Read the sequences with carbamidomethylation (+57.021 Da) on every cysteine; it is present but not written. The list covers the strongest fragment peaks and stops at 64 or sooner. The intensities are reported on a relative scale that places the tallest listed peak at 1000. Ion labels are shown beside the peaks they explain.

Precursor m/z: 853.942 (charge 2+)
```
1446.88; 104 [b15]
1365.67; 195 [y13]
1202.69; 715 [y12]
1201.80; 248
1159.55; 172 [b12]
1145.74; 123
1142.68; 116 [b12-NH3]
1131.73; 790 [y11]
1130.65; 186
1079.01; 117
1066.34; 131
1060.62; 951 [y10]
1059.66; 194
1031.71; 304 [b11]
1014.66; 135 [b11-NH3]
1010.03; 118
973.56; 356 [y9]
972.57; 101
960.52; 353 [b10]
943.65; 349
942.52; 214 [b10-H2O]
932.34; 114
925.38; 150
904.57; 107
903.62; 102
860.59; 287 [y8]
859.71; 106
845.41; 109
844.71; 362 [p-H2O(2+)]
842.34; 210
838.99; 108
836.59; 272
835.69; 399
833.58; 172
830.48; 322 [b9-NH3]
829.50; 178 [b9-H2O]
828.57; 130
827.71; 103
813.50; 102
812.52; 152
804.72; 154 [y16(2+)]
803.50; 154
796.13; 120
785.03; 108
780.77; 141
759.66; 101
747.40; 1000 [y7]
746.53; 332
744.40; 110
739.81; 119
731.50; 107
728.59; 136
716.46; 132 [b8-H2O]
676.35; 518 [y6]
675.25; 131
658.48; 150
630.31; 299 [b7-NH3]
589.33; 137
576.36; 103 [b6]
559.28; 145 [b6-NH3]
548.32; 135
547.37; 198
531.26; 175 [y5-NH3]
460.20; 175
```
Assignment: VAGNYAASLLAQTN(deam)ANK
Certainty: fair
Could also be: VAGNYAASLLAQTNAN(deam)K - speculative
Source protein: Probable branched-chain-amino-acid aminotransferase (ilvE, P63512)
Position in protein: 197-213
Measured neutral mass: 1705.869 Da

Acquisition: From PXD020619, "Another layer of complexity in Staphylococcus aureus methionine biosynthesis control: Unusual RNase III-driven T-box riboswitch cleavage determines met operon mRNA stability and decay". Organism of origin: Staphylococcus aureus subsp. aureus str. Newman. Experimental condition: strain: Newman; material: cells; medium: chemically defined medium without methionine; treatment: methionine addition after methionine deprivation; dose: 10 mM methionine; time: 60 min after methionine addition; method: Orbitrap Elite, label-free. Proteolysis: trypsin. Fragmentation method: CID. Expect fragment mass errors of up to 0.5 m/z.